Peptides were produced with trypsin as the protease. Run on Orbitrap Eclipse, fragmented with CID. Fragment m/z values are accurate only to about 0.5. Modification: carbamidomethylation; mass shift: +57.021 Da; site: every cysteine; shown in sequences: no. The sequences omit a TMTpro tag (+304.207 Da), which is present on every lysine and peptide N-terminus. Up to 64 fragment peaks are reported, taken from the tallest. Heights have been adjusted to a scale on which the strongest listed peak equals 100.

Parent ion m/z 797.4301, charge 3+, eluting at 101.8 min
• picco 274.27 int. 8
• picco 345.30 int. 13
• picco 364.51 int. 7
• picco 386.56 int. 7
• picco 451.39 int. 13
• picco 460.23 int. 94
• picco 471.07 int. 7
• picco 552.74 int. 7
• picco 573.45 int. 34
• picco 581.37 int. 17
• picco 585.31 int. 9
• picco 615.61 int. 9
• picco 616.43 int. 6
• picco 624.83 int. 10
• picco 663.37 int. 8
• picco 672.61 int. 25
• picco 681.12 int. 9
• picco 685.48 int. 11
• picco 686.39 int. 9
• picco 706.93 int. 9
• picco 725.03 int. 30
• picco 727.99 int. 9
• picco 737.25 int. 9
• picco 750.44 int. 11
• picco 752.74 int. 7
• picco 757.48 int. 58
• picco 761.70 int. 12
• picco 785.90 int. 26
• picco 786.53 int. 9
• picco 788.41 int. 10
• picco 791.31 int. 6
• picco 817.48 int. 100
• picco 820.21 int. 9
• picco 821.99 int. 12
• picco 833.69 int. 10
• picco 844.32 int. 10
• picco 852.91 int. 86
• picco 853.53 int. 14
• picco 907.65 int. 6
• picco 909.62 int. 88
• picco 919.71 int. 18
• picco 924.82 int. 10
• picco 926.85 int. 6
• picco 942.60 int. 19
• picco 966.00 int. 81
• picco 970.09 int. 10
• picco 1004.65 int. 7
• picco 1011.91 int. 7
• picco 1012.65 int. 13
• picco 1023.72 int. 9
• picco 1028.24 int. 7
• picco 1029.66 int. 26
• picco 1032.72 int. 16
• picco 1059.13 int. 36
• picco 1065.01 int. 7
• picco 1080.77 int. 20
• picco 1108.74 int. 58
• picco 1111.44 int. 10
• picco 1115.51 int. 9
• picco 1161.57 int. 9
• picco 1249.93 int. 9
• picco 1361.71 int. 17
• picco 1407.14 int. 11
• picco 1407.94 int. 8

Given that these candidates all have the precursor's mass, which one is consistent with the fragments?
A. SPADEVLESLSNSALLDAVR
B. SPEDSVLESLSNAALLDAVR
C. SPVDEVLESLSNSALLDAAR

Which one? B, SPEDSVLESLSNAALLDAVR.

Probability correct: 99%
Peak identities: 817.48 = b13++, 460.23 = y4, 909.62 = b15++, 852.91 = b14++, 966.00 = b16++, 757.48 = y7, 1108.74 = b19++, 1059.13 = b18++, 573.45 = y5, 725.03 = b11++, 1029.66 = y10, 785.90 = y15++, 672.61 = b10-H2O++, 942.60 = y9, 919.71 = b6, 1361.71 = b10, 1032.72 = b7, 345.30 = y3, 1012.65 = y10-NH3, 1023.72 = b17++, 1161.57 = b8, 615.61 = y12++, 274.27 = y2, 364.51 = a1, 1004.65 = a7